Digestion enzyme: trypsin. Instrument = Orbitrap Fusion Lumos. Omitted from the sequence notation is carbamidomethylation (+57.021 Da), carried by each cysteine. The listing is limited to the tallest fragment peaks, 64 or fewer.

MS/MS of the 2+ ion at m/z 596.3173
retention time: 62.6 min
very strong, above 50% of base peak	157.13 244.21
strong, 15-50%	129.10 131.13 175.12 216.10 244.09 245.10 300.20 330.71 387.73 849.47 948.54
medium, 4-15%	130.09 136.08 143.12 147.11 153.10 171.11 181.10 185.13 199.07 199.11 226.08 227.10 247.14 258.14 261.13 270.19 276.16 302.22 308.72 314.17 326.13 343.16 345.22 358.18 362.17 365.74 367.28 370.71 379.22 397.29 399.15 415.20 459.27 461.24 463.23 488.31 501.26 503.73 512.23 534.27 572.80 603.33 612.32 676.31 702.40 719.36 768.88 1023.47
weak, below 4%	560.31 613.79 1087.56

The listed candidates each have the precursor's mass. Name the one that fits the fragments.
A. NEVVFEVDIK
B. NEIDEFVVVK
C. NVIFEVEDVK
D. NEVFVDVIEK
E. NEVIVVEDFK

Chosen: D (NEVFVDVIEK).

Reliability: 99%
Annotated peaks: 129.10 (y1-18), 130.09 (y1-17), 147.11 (y1), 216.10 (a2), 226.08 (b2-18), 244.09 (b2), 258.14 (y2-18), 276.16 (y2), 314.17 (internal VDV), 326.13 (b3-17), 343.16 (b3), 362.17 (internal FVD), 461.24 (internal VFVD), 488.31 (y4), 603.33 (y5), 702.40 (y6), 849.47 (y7), 948.54 (y8)